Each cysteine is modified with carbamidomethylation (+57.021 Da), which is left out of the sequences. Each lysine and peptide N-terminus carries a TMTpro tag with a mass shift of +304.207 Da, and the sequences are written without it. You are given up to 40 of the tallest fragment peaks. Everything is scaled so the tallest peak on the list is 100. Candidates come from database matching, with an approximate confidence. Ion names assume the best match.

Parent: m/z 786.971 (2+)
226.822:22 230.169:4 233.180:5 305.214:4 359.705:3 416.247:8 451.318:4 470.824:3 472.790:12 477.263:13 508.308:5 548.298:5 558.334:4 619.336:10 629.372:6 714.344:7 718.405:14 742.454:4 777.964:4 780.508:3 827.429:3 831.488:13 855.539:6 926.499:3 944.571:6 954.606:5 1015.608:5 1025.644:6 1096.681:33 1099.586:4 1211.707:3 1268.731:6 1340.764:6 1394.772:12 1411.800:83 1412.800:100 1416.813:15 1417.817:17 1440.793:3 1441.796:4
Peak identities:
ion	m/z
y5	558.334
y6 +A	629.372
y7 +L	742.454
y8 +L	855.539
y9 +V	954.606
y10 +A	1025.644
y11 +A	1096.681
y12 +D	1211.707
b2 +GD	477.263
b3 +A	548.298
b4 +A	619.336
b5 +V	718.405
b6 +L	831.488
b7 +L	944.571
b8 +A	1015.608
p-18(2+)	777.964
cleaved tag	305.214
Proposed peptide: GDAAVLLAAQAIR
P(correct): 99%
Not ruled out: none
Modified residues: only the fixed ones
Molecular formula: C63[13C]7H122N18[15N]2O20
Intensity explained: 30%
Backbone bonds with an ion: 8 of 12

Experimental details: Protein cleavage by trypsin. Instrument used: Orbitrap Fusion Lumos.